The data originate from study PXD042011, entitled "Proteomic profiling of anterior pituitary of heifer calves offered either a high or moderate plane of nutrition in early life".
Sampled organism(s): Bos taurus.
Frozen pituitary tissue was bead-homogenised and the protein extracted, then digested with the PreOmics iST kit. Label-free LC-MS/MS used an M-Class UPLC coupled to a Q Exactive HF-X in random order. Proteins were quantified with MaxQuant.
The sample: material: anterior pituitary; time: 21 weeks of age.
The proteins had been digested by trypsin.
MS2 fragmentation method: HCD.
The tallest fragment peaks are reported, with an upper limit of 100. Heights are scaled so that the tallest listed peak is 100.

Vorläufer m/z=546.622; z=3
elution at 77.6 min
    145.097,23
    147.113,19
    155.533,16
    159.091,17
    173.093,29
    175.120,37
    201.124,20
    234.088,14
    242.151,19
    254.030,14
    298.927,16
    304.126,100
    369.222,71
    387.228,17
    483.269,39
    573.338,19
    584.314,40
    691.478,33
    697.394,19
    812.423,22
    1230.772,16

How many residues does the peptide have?
It has 14 residues.

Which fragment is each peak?
175.120  y_1 +R
369.222  y_3 +PP
483.269  y_4 +N
584.314  y_5 +T
697.394  y_6 +I
812.423  y_7 +D
173.093  b_2 +TA
387.228  b_4 +LT
145.097  a_2

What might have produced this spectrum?
TALTYYLDITNPPR
Reliability: 0.99